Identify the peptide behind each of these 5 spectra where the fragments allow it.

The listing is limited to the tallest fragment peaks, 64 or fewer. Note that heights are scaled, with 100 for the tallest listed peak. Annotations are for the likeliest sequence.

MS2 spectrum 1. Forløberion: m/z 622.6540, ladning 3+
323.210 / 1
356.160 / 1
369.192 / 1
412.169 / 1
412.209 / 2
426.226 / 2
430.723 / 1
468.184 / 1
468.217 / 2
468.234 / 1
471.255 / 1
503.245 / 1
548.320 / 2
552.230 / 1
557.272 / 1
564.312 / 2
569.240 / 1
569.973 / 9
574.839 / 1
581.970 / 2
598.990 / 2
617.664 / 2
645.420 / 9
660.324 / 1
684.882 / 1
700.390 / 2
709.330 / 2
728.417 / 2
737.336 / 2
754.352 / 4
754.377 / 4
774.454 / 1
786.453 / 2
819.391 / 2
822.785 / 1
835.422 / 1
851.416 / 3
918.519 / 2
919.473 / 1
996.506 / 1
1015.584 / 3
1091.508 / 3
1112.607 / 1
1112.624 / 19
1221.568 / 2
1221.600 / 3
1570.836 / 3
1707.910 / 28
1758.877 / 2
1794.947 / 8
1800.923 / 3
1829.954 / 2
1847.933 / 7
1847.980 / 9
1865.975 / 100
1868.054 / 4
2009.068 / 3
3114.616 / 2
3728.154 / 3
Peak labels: y5 = 645.42, y5^2+ = 323.21, y6 = 774.45, y8 = 918.52, y9 = 1015.58, y10 = 1112.61, y12^2+ = 684.88, y13^2+ = 728.42, y14 = 1570.84, y15 = 1707.91, y15^3+ = 569.97, y16 = 1794.95, b6 = 569.24, b7 = 754.35, b8 = 851.42, b10^2+ = 503.25, b12 = 1221.57, b7-17 = 737.34, prec = 1865.98, internal-PPGSE = 468.22
Top candidate: ASHDSAK(cam)PPGSEPILFR
P(correct): 75%
Not ruled out: other (confidence 25%)

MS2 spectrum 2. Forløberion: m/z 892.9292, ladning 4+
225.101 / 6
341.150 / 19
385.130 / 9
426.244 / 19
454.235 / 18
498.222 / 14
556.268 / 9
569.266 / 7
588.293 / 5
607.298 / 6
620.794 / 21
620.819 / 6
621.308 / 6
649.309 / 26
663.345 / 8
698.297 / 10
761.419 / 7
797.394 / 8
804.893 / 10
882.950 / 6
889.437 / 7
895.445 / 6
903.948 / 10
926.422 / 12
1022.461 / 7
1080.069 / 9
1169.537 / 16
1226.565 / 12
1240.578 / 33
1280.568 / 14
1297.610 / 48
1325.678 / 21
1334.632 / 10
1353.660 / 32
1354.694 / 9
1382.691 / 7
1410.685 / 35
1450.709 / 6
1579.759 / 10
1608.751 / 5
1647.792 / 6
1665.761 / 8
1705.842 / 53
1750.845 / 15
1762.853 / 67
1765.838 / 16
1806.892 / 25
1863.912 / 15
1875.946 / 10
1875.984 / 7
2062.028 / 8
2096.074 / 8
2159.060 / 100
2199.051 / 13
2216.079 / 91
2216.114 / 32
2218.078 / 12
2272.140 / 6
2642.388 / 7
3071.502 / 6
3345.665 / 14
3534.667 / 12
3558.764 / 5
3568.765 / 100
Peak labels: -
Top candidate: none found

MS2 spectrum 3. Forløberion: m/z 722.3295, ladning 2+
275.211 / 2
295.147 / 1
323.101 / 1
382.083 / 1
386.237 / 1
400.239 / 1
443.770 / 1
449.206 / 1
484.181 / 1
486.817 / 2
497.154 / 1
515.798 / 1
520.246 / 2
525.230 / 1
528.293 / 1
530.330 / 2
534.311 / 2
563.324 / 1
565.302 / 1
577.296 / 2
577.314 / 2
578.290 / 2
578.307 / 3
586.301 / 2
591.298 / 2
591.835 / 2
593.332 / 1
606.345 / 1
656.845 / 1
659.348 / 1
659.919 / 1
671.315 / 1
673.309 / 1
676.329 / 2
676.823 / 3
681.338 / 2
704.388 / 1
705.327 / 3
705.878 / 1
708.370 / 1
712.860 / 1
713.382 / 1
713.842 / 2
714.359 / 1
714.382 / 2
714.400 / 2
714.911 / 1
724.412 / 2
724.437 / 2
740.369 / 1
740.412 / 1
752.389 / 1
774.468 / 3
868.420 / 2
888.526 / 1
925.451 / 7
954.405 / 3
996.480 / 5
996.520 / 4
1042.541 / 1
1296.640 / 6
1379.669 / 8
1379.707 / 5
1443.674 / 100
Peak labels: y5 = 577.30, y6 = 740.37, y7 = 868.42, y8 = 925.45, y9 = 996.48, y10^2+ = 591.30, y11 = 1296.64, b8 = 954.41
Top candidate: M(ox)DK(cam)AGQYSSDLR
P(correct): 35%
Not ruled out: other (confidence 65%)

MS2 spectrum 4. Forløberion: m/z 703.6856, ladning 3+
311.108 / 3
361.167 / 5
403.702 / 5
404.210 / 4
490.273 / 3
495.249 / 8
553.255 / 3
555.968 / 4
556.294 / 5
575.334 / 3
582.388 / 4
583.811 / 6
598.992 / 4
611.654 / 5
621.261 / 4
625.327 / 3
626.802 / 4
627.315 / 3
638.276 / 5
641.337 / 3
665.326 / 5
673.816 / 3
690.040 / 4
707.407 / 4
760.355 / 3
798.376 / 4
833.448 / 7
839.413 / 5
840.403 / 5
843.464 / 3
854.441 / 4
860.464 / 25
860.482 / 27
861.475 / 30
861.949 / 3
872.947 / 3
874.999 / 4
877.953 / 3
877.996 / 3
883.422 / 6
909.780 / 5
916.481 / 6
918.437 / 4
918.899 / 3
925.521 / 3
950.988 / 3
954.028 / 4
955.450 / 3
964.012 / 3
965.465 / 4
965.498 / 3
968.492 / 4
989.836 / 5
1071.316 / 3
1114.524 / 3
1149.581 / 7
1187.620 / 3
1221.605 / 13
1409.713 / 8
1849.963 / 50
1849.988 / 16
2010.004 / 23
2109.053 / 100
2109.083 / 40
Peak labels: y8 = 860.46, y14^2+ = 833.45, y16 = 1849.96, y17 = 2010.00, b5 = 638.28, b8 = 965.47, b11^2+ = 673.82, b16^2+ = 918.44, y16-18^2+ = 916.48, prec = 2109.05
Top candidate: VC(cam)PSH(cam)VLDFHPGDAFVVR
P(correct): 30%
Not ruled out: (cam)-VC(cam)PSHVLDFHPGDAFVVR (confidence 10%); other (confidence 60%)
Same sequence; the site is what is uncertain.

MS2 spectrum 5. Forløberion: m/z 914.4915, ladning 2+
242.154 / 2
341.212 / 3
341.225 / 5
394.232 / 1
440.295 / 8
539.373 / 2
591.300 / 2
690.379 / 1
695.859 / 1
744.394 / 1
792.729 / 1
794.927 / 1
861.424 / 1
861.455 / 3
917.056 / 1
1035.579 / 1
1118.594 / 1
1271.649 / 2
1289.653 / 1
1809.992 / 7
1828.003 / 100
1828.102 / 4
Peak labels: y6 = 591.30, y7 = 690.38, y9 = 861.42, y13 = 1289.65, y15^2+ = 744.39, b2 = 242.15, b3 = 341.21, b4 = 440.30, b5 = 539.37, y13-18 = 1271.65, prec = 1828.00
Top candidate: (cam)-AIVVVGDKQGNVGVGC(cam)AK
P(correct): 40%
Not ruled out: other (confidence 60%)

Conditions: Organism(s): Arabidopsis thaliana. The sample: material: seedlings; time: 10 days; extract: anti-GFP immunoprecipitation. Proteolytic enzyme: trypsin. Instrument and fragmentation method: timsTOF Pro, CID.